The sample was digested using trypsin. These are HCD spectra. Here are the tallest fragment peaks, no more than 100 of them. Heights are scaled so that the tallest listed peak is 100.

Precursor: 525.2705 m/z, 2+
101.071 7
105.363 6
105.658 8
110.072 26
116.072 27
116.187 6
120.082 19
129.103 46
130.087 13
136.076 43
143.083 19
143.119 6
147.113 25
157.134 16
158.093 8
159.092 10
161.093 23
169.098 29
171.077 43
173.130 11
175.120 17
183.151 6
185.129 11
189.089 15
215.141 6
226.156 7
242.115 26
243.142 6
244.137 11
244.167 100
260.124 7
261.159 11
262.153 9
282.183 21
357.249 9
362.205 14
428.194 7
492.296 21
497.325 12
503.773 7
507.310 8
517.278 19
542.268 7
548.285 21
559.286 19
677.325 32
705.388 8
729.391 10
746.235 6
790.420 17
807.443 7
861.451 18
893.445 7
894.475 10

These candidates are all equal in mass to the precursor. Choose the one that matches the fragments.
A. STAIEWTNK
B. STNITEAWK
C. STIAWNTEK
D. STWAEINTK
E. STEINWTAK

Answer: A (STAIEWTNK). The b and y ion matches total 9 for A, 3 for B, 5 for C, 4 for D and 3 for E.

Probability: 99%
What each peak is: 129.103 = y1-H2O, 130.087 = y1-NH3, 147.113 = y1, 159.092 = W immonium, 161.093 = a2, 171.077 = b2-H2O, 189.089 = b2, 242.115 = b3-H2O, 260.124 = b3, 261.159 = y2, 362.205 = y3, 548.285 = y4, 677.325 = y5, 790.420 = y6, 861.451 = y7